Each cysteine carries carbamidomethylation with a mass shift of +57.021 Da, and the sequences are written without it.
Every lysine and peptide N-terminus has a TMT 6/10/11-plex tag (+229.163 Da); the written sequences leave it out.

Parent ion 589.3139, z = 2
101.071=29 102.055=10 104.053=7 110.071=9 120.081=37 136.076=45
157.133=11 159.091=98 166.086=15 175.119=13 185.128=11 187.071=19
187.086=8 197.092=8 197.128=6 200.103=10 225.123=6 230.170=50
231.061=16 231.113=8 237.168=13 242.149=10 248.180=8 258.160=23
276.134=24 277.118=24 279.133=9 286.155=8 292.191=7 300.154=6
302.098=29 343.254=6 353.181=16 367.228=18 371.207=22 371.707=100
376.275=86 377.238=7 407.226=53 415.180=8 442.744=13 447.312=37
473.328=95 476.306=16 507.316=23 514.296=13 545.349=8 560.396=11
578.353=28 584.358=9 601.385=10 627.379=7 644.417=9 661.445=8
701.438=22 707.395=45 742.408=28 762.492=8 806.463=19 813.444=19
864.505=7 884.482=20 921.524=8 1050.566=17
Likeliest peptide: HFLDAAQF 0.99
Modifications: only the fixed ones | Monoisotopic mass: 1176.6130 Da | Explained intensity: 34% | Cleavages seen: 7 of 7 | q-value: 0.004 | Protein: DUF3536 domain-containing protein (DQK91_14060, A0A6P1ZH06) | Location: 688-695 | Protein's organism: Oceanidesulfovibrio marinus | Measured neutral mass: 1176.613 Da | Cleavage: one end was not made by the enzyme | Stretches of unproven order: none
Annotation:
imm Q: 101.071
imm H: 110.071
imm F: 120.081
y1: 166.086
intact tag: 230.170
y2-H2O: 276.134
y2-NH3: 277.118
internal LDA: 300.154
b1: 367.228
b4++: 371.707
b5++: 407.226
b6++: 442.744
b2: 514.296
b3: 627.379
b4: 742.408
b5: 813.444
b6: 884.482

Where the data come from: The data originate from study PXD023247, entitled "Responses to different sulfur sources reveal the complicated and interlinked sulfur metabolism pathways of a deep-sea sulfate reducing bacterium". Sample source (organism): Oceanidesulfovibrio marinus. Conditions of this sample: run type: fraction series; strain: CS1; material: cells. The proteins had been digested by trypsin. Acquisition: HCD on Q Exactive Plus.